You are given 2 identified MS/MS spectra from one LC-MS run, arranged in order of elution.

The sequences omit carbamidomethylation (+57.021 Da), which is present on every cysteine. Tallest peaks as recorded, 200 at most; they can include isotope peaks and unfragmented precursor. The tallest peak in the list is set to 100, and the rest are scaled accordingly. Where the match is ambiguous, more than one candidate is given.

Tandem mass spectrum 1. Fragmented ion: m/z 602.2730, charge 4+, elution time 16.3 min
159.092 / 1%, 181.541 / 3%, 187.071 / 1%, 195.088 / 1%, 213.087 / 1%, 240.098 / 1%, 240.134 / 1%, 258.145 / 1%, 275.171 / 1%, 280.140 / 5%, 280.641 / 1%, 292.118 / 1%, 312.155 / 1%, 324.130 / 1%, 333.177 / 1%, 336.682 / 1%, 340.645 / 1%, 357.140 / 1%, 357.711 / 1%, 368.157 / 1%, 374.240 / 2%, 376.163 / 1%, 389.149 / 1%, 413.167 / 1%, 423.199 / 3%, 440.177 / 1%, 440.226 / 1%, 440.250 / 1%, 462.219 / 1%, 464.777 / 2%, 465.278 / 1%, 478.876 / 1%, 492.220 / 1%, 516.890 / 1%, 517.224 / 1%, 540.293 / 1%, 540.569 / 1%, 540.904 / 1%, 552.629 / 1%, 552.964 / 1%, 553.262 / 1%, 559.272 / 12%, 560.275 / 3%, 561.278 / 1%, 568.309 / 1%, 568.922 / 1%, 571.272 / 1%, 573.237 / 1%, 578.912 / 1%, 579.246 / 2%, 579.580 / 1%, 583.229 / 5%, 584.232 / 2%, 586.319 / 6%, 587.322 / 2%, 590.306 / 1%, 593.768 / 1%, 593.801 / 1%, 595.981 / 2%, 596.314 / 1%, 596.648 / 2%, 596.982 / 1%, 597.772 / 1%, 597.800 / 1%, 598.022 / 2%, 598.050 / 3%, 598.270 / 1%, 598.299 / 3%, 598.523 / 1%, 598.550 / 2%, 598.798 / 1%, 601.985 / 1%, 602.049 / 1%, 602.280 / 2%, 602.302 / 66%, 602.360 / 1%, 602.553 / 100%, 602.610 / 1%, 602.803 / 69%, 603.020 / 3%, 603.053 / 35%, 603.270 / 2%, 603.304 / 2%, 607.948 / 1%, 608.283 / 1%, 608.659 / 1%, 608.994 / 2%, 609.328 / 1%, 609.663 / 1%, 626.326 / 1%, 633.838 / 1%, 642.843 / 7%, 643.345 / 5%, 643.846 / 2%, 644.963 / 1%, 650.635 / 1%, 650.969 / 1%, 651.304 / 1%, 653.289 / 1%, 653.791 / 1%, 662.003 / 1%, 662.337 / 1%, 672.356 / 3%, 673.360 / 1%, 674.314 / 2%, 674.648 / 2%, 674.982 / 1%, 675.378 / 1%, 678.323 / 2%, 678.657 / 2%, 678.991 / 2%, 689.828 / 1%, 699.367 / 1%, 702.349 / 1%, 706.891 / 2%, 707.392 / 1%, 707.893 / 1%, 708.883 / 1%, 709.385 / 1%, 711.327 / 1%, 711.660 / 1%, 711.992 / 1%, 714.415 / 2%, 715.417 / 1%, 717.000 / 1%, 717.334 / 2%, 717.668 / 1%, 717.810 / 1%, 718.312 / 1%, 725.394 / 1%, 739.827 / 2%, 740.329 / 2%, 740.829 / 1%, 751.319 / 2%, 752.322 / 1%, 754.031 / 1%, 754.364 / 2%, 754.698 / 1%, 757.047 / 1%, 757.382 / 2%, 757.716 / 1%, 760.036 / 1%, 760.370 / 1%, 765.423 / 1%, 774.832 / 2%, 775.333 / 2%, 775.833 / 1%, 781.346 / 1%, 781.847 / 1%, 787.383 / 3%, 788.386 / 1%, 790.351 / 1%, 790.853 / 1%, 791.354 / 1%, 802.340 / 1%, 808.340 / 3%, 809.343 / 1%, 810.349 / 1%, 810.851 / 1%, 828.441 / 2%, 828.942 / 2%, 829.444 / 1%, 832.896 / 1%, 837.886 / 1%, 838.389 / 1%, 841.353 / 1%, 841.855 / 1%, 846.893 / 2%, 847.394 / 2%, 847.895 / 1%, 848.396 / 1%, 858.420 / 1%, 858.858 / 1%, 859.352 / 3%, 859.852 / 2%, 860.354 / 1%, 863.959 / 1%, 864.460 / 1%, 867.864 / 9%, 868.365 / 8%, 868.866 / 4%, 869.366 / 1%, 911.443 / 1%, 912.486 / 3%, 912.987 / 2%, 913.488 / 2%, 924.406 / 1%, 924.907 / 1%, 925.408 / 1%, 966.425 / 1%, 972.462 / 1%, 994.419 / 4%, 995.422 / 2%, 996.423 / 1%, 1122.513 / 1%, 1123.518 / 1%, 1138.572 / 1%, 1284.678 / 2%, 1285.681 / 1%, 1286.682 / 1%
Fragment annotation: 333.18 -> y3 +GEK, 462.22 -> y4 +E, 559.27 -> y5 +P, 280.14 -> y5 2+, 672.36 -> y6 +L, 336.68 -> y6 2+, 787.38 -> y7 +D, 858.42 -> y8 +A, 972.46 -> y9 +N, 389.15 -> b3 +CID, 653.29 -> b10 2+, 717.81 -> b11 2+ +E, 478.88 -> b11 3+, 774.83 -> b12 2+ +N, 516.89 -> b12 3+, 540.57 -> b13 3+ +A, 867.86 -> b14 2+ +D, 578.91 -> b14 3+, 924.41 -> b15 2+ +L, 258.15 -> y2-H2O, 858.86 -> b14-H2O 2+, 859.35 -> b14-NH3 2+, 597.77 -> parent-H2O 4+, 413.17 -> internal-PEGE, 280.64 -> y5 2+ 13C, 517.22 -> b12 3+ 13C, 540.90 -> b13 3+ 13C, 560.28 -> y5 13C, 561.28 -> y5 13C2, 579.25 -> b14 3+ 13C, 579.58 -> b14 3+ 13C2, 598.02 -> parent-H2O 4+ 13C, 598.27 -> parent-H2O 4+ 13C2, 598.52 -> parent-H2O 4+ 13C3, 653.79 -> b10 2+ 13C, 673.36 -> y6 13C, 718.31 -> b11 2+ 13C, 775.33 -> b12 2+ 13C, 775.83 -> b12 2+ 13C2, 788.39 -> y7 13C, 859.85 -> b14-NH3 2+ 13C, 860.35 -> b14-NH3 2+ 13C2, 868.37 -> b14 2+ 13C, 868.87 -> b14 2+ 13C2, 869.37 -> b14 2+ 13C3, 924.91 -> b15 2+ 13C, 925.41 -> b15 2+ 13C2
Matches: {"CIDHYTKQCVENADLPEGEK": "fairly high"}
Cleavages seen: 9 of 19
Source protein: 26S proteasome non-ATPase regulatory subunit 1 (PSMD1, Q99460)

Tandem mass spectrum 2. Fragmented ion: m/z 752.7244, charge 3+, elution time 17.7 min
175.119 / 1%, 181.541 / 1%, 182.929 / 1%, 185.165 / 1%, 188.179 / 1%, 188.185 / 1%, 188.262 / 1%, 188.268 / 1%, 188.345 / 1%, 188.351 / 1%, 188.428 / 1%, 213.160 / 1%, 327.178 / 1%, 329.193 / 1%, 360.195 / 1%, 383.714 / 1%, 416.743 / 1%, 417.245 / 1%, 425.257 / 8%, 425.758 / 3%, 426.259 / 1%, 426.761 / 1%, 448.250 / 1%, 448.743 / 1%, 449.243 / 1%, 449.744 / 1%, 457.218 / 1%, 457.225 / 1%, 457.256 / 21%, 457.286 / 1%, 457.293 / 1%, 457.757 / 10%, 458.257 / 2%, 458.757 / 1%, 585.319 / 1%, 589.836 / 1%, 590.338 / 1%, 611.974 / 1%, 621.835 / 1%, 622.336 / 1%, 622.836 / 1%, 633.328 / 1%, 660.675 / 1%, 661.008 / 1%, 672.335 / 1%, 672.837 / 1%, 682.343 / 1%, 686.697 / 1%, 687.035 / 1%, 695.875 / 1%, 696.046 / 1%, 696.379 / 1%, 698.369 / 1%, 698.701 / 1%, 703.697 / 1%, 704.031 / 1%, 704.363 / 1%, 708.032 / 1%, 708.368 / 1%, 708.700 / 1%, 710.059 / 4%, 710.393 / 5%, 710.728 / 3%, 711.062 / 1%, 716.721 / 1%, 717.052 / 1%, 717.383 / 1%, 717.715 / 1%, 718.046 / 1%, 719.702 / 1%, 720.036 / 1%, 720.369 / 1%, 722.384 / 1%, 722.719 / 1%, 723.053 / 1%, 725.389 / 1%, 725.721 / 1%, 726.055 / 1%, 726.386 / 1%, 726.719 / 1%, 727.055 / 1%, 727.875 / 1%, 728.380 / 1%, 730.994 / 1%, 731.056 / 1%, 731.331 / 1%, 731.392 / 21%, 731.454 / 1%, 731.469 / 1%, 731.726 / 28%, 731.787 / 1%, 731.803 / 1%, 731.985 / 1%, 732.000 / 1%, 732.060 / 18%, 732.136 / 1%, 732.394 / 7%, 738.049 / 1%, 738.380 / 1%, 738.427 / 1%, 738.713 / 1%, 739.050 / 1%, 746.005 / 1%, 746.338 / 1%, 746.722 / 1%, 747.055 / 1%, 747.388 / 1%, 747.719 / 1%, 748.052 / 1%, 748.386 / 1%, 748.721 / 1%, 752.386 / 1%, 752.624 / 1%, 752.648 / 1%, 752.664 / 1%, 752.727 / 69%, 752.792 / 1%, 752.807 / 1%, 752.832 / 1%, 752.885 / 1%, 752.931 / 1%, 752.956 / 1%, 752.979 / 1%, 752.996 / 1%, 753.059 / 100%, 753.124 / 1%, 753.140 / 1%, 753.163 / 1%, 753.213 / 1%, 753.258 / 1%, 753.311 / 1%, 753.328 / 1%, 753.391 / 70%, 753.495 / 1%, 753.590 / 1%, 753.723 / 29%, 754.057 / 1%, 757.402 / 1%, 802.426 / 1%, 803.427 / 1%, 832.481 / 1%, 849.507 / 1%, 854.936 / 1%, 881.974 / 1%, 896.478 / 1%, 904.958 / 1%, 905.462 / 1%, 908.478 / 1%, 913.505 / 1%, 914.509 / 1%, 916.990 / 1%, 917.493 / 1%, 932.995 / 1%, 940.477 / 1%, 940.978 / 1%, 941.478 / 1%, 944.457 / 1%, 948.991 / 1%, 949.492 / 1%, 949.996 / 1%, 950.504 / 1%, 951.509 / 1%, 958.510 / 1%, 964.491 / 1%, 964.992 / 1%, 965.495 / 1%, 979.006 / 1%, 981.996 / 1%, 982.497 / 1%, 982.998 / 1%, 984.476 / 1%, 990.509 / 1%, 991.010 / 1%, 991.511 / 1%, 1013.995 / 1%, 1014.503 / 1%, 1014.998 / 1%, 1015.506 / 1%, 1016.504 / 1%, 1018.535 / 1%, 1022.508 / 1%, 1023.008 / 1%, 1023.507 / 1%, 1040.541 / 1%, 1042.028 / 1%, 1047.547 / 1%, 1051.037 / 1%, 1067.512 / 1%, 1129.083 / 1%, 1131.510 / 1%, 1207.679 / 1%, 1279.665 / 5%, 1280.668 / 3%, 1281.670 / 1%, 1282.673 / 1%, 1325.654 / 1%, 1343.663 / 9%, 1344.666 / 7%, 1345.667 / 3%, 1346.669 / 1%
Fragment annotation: 175.12 -> y1 +R, 329.19 -> y3 +PG, 913.51 -> y8, 457.26 -> y8 2+, 621.84 -> y11 2+ +TLD, 727.88 -> y13 2+ +PD, 948.99 -> y17 2+, 1022.51 -> y18 2+ +M[Oxidation], 719.70 -> y19 3+ +L, 213.16 -> b2 +VL, 360.20 -> b3 +M[Oxidation], 802.43 -> b7, 1014.50 -> b9 +PD, 1343.66 -> b12 +TLD, 672.34 -> b12 2+, 964.49 -> b17 2+, 849.51 -> y8-CH4SO, 896.48 -> y8-NH3, 425.26 -> y8-CH4SO 2+, 448.74 -> y8-NH3 2+, 589.84 -> y11-CH4SO 2+, 695.88 -> y13-CH4SO 2+, 904.96 -> y16-NH3 2+, 916.99 -> y17-CH4SO 2+, 940.48 -> y17-NH3 2+, 990.51 -> y18-CH4SO 2+, 1014.00 -> y18-NH3 2+, 738.43 -> b7-CH4SO, 950.50 -> b9-CH4SO, 1279.67 -> b12-CH4SO, 1325.65 -> b12-H2O, 185.17 -> a2, 731.39 -> parent-CH4SO 3+, 746.72 -> parent-H2O 3+, 747.06 -> parent-NH3 3+, 752.73 -> parent 3+, 585.32 -> internal-PALM[Oxidation]R, 425.76 -> y8-CH4SO 2+ 13C, 426.26 -> y8-CH4SO 2+ 13C2, 426.76 -> y8-CH4SO 2+ 13C3, 449.24 -> y8-NH3 2+ 13C, 449.74 -> y8-NH3 2+ 13C2, 457.76 -> y8 2+ 13C, 458.26 -> y8 2+ 13C2, 458.76 -> y8 2+ 13C3, 590.34 -> y11-CH4SO 2+ 13C, 622.34 -> y11 2+ 13C, 622.84 -> y11 2+ 13C2, 672.84 -> b12 2+ 13C, 696.38 -> y13-CH4SO 2+ 13C, 720.04 -> y19 3+ 13C, 720.37 -> y19 3+ 13C2, 728.38 -> y13 2+ 13C, 731.73 -> parent-CH4SO 3+ 13C, 747.39 -> parent-NH3 3+ 13C, 747.72 -> parent-NH3 3+ 13C2, 748.05 -> parent-NH3 3+ 13C3, 803.43 -> b7 13C, 905.46 -> y16-NH3 2+ 13C, 914.51 -> y8 13C, 917.49 -> y17-CH4SO 2+ 13C, 940.98 -> y17-NH3 2+ 13C, 941.48 -> y17-NH3 2+ 13C2, 949.49 -> y17 2+ 13C, 950.00 -> y17 2+ 13C2, 951.51 -> b9-CH4SO 13C, 964.99 -> b17 2+ 13C, 965.50 -> b17 2+ 13C2, 991.01 -> y18-CH4SO 2+ 13C, 991.51 -> y18-CH4SO 2+ 13C2, 1015.51 -> b9 13C, 1016.50 -> b9 13C2, 1023.01 -> y18 2+ 13C, 1023.51 -> y18 2+ 13C2, 1280.67 -> b12-CH4SO 13C, 1281.67 -> b12-CH4SO 13C2, 1282.67 -> b12-CH4SO 13C3, 1344.67 -> b12 13C, 1345.67 -> b12 13C2, 1346.67 -> b12 13C3
Matches: {"VLM[Oxidation]ATNRPDTLDPALM[Oxidation]RPGR": "fairly high"}
Cleavages seen: 8 of 19
Source protein: 26S proteasome regulatory subunit 7 (PSMC2, P35998)

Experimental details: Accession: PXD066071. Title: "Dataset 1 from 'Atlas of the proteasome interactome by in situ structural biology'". This one is from Homo sapiens. Sample conditions: treatment: in situ SDA crosslinking with UV; fraction: SEC fraction 7. The digest was prepared with trypsin. Measured on Orbitrap Eclipse.